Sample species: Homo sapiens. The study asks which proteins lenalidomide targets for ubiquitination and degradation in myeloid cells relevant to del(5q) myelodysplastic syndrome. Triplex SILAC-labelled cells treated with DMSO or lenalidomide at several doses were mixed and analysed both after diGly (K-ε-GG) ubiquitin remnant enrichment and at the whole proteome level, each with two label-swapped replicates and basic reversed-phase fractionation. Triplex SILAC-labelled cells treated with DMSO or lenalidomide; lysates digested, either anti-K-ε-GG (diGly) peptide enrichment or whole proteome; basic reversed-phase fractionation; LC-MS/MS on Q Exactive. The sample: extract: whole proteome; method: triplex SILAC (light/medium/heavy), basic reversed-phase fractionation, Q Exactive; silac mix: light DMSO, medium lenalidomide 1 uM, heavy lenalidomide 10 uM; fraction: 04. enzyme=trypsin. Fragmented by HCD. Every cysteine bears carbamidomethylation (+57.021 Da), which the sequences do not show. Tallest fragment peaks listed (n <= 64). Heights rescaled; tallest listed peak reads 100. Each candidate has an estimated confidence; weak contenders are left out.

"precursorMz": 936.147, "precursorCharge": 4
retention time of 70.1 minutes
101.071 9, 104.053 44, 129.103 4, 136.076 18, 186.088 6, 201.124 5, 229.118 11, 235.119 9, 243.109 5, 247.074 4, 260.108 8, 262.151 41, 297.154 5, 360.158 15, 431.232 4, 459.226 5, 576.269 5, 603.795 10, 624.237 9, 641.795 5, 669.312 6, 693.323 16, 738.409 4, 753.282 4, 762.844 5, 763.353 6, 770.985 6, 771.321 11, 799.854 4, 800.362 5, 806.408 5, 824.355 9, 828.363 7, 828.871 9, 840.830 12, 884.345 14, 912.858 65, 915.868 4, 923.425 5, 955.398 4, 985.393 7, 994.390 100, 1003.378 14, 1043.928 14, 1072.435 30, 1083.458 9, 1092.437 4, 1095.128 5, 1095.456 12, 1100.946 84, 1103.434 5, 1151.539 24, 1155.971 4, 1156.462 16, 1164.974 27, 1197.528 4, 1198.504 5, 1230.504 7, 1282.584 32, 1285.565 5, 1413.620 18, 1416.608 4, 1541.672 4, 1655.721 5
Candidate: LDMVPHLETDMMQGGVYGSGGERYDSYESCDSR - near certain
Modifications: only the fixed ones
Calculated mass: 3740.5487 Da
Intensity explained: 85%
Protein's organism: Homo sapiens
Explained peaks:
101.071 9 Imm-Q, 104.053 44 Imm-M, 129.103 4 unknown, 136.076 18 Imm-Y, 186.088 6 internal QG, 201.124 5 a2, 229.118 11 b2, 235.119 9 internal PH, 243.109 5 internal QGG, 247.074 4 internal DM, 260.108 8 internal MQ, 262.151 41 y2, 297.154 5 unknown, 360.158 15 b3, 431.232 4 a4, 459.226 5 b4, 576.269 5 b10++, 603.795 10 unknown, 624.237 9 y5, 641.795 5 b11++, 669.312 6 unknown, 693.323 16 internal PHLETD, 738.409 4 unknown, 753.282 4 y6, 762.844 5 unknown, 763.353 6 unknown, 770.985 6 unknown, 771.321 11 unknown, 799.854 4 b14++, 800.362 5 b14++ 13C, 806.408 5 unknown, 824.355 9 unknown, 828.363 7 b15++, 828.871 9 b15++ 13C, 840.830 12 y14++, 884.345 14 y15++, 912.858 65 y16++, 915.868 4 unknown, 923.425 5 unknown, 955.398 4 unknown, 985.393 7 y17-H2O++, 994.390 100 y17++, 1003.378 14 y8, 1043.928 14 y18++, 1072.435 30 y19++, 1083.458 9 unknown, 1092.437 4 y20-NH3++, 1095.128 5 unknown, 1095.456 12 unknown, 1100.946 84 y20++, 1103.434 5 unknown, 1151.539 24 b10, 1155.971 4 y21-H2O++, 1156.462 16 y21-NH3++, 1164.974 27 y21++, 1197.528 4 unknown, 1198.504 5 unknown, 1230.504 7 y22++, 1282.584 32 b11, 1285.565 5 unknown, 1413.620 18 b12, 1416.608 4 unknown, 1541.672 4 b13, 1655.721 5 b15